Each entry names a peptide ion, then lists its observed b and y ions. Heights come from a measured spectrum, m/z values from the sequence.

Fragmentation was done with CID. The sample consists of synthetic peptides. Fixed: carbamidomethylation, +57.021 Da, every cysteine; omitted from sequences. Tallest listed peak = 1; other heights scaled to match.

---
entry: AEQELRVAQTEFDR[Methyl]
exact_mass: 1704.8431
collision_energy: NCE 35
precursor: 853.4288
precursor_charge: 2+
mz: [753.389, 624.838, 1517.723, 1255.628, 979.484, 880.416, 451.230, 1025.537, 809.379, 897.479, 727.373, 826.442, 681.320, 1402.696, 458.188, 568.296, 580.273, 689.360, 817.910, 1126.585, 329.146, 571.272, 304.162, 440.712, 449.243, 513.272, 759.365]
RelativeIntensity: [1.00, 0.67, 0.67, 0.27, 0.22, 0.20, 0.15, 0.14, 0.13, 0.11, 0.10, 0.10, 0.09, 0.05, 0.04, 0.04, 0.03, 0.03, 0.03, 0.03, 0.02, 0.02, 0.01, 0.01, 0.01, 0.01, 0.01]
label: ["y12²⁺", "y10²⁺", "b13", "b11", "y8", "y7", "y3", "b9", "y6", "b8", "b6", "b7", "y5", "b12", "b4", "y9²⁺", "y4", "y11²⁺", "y13²⁺", "b10", "b3", "b5", "y2", "y7²⁺", "b8²⁺", "b9²⁺", "b13²⁺"]

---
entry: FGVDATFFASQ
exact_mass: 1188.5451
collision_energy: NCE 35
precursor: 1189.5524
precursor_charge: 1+
mz: [956.451, 1043.483, 885.414, 738.346, 771.367, 599.282, 700.330, 886.394, 985.463, 419.193, 591.277, 1042.484, 490.230, 452.214]
RelativeIntensity: [1.00, 0.73, 0.56, 0.40, 0.21, 0.18, 0.16, 0.16, 0.11, 0.10, 0.08, 0.05, 0.04, 0.03]
label: ["b9", "b10", "b8", "b7", "y7", "y5", "y6", "y8", "y9", "b4", "b6", "y10", "b5", "y4"]

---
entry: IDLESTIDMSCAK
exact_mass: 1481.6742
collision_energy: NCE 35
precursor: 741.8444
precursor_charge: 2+
mz: [711.280, 1012.444, 824.364, 465.213, 925.412, 1141.486, 471.245, 627.789, 596.253, 772.409, 378.181, 659.325, 887.436, 1018.476, 1254.570, 1105.508, 342.202, 1336.576, 229.118, 558.277, 685.302, 1369.597, 571.247, 1265.539, 506.726, 218.150, 412.686]
RelativeIntensity: [1.00, 0.83, 0.53, 0.44, 0.42, 0.27, 0.26, 0.26, 0.23, 0.20, 0.19, 0.16, 0.13, 0.12, 0.12, 0.09, 0.08, 0.07, 0.05, 0.05, 0.04, 0.04, 0.03, 0.03, 0.02, 0.01, 0.01]
label: ["y6", "y9", "y7", "y4", "y8", "y10", "b4", "y11²⁺", "y5", "b7", "y3", "b6", "b8", "b9", "y11", "b10", "b3", "b12", "b2", "b5", "y12²⁺", "y12", "y10²⁺", "b11", "y9²⁺", "y2", "y7²⁺"]

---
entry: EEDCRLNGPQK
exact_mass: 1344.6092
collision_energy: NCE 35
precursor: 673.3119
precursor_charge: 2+
mz: [486.756, 544.269, 608.791, 656.373, 917.378, 429.246, 1199.511, 974.400, 543.289, 803.335, 372.224, 600.259, 690.251, 972.504, 487.703, 812.474, 1071.452, 1087.531, 259.092, 374.119, 536.230]
RelativeIntensity: [1.00, 0.32, 0.25, 0.22, 0.19, 0.15, 0.14, 0.11, 0.09, 0.09, 0.06, 0.06, 0.05, 0.05, 0.03, 0.03, 0.03, 0.03, 0.01, 0.01, 0.01]
label: ["y8²⁺", "y9²⁺", "y10²⁺", "y6", "b7", "y4", "b10", "b8", "y5", "b6", "y3", "b10²⁺", "b5", "y8", "b8²⁺", "y7", "b9", "y9", "b2", "b3", "b9²⁺"]

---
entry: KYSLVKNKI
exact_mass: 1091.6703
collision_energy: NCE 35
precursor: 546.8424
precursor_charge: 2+
mz: [481.295, 801.519, 964.583, 482.795, 502.335, 601.403, 833.488, 292.166, 719.445, 260.197, 374.240, 591.350, 246.644, 492.282, 417.248, 714.487, 379.198]
RelativeIntensity: [1.00, 0.20, 0.20, 0.19, 0.17, 0.07, 0.07, 0.06, 0.06, 0.05, 0.05, 0.05, 0.04, 0.03, 0.02, 0.02, 0.01]
label: ["b8²⁺", "y7", "y8", "y8²⁺", "y4", "y5", "b7", "b2", "b6", "y2", "y3", "b5", "b4²⁺", "b4", "b7²⁺", "y6", "b3"]

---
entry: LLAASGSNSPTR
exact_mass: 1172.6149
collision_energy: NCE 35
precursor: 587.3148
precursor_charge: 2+
mz: [805.380, 947.454, 718.348, 876.417, 474.231, 227.175, 298.213, 373.219, 460.251, 456.282, 661.326, 369.250, 574.294, 438.712, 801.410, 530.773, 513.303, 714.378, 403.194, 600.335, 999.511, 175.119, 276.167]
RelativeIntensity: [1.00, 1.00, 0.77, 0.51, 0.44, 0.37, 0.30, 0.25, 0.25, 0.23, 0.23, 0.21, 0.15, 0.14, 0.13, 0.12, 0.09, 0.08, 0.06, 0.04, 0.03, 0.01, 0.01]
label: ["y8", "y10", "y7", "y9", "y10²⁺", "b2", "b3", "y3", "y4", "b5", "y6", "b4", "y5", "y9²⁺", "b9", "y11²⁺", "b6", "b8", "y8²⁺", "b7", "b11", "y1", "y2"]

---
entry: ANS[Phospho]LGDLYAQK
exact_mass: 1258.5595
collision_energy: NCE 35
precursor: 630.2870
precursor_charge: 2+
mz: [794.404, 509.272, 346.208, 622.356, 737.383, 907.488, 1074.487, 523.191, 594.768, 275.171, 186.087, 353.086, 369.195, 751.302, 1113.461, 638.218, 914.366, 466.170, 537.747, 454.248, 985.403]
RelativeIntensity: [1.00, 0.48, 0.31, 0.29, 0.16, 0.16, 0.13, 0.10, 0.08, 0.06, 0.05, 0.05, 0.05, 0.05, 0.04, 0.03, 0.03, 0.02, 0.02, 0.01, 0.01]
label: ["y7", "y4", "y3", "y5", "y6", "y8", "y9", "b5", "y10²⁺", "y2", "b2", "b3", "y6²⁺", "b7", "b10", "b6", "b8", "b4", "y9²⁺", "y8²⁺", "b9"]

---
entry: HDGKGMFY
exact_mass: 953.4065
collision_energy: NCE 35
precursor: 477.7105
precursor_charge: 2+
mz: [387.174, 817.355, 702.328, 626.271, 329.150, 253.093, 773.340, 182.081, 438.210, 460.190, 495.231, 645.307, 310.115, 313.639]
RelativeIntensity: [1.00, 0.52, 0.50, 0.47, 0.45, 0.43, 0.23, 0.20, 0.15, 0.12, 0.07, 0.03, 0.02, 0.02]
label: ["b7²⁺", "y7", "y6", "b6", "y2", "b2", "b7", "y1", "b4", "y3", "b5", "y5", "b3", "b6²⁺"]

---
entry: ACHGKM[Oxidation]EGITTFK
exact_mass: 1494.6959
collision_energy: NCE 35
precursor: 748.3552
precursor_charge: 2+
mz: [632.821, 1127.577, 496.277, 666.382, 1000.434, 942.460, 601.768, 830.328, 395.229, 675.302, 712.837, 795.425, 1202.529, 369.134, 554.250, 1070.555, 701.286, 1101.482, 1264.635, 294.181, 351.147, 564.292, 1349.598, 887.350, 426.155, 535.781, 551.244, 609.361, 333.695, 398.216, 415.668, 444.179, 471.734]
RelativeIntensity: [1.00, 0.33, 0.30, 0.30, 0.24, 0.19, 0.14, 0.13, 0.12, 0.12, 0.11, 0.11, 0.11, 0.10, 0.09, 0.09, 0.08, 0.08, 0.06, 0.05, 0.05, 0.05, 0.05, 0.04, 0.03, 0.03, 0.03, 0.03, 0.02, 0.02, 0.02, 0.02, 0.02]
label: ["y11²⁺", "y10", "y4", "y6", "b9", "y8", "b11²⁺", "b7", "y3", "b12²⁺", "y12²⁺", "y7", "b11", "b3", "b5", "y9", "b6", "b10", "y11", "y2", "b6²⁺", "y10²⁺", "b12", "b8", "b4", "y9²⁺", "b10²⁺", "y5", "y6²⁺", "y7²⁺", "b7²⁺", "b8²⁺", "y8²⁺"]

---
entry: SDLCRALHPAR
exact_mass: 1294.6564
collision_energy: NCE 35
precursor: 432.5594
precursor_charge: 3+
mz: [343.209, 547.306, 477.235, 490.764, 480.268, 816.403, 410.749, 175.119, 240.638, 604.819, 703.319, 408.705, 203.066, 172.108, 297.180, 246.156, 352.163, 561.280, 316.150, 332.698, 593.352, 632.282, 953.462, 525.761]
RelativeIntensity: [1.00, 0.53, 0.42, 0.36, 0.24, 0.24, 0.14, 0.13, 0.11, 0.08, 0.07, 0.06, 0.05, 0.04, 0.04, 0.03, 0.03, 0.03, 0.02, 0.02, 0.02, 0.02, 0.02, 0.01]
label: ["y3", "y9²⁺", "b8²⁺", "y8²⁺", "y4", "b7", "y7²⁺", "y1", "y4²⁺", "y10²⁺", "b6", "b7²⁺", "b2", "y3²⁺", "y5²⁺", "y2", "b6²⁺", "b10²⁺", "b3", "y6²⁺", "y5", "b5", "b8", "b9²⁺"]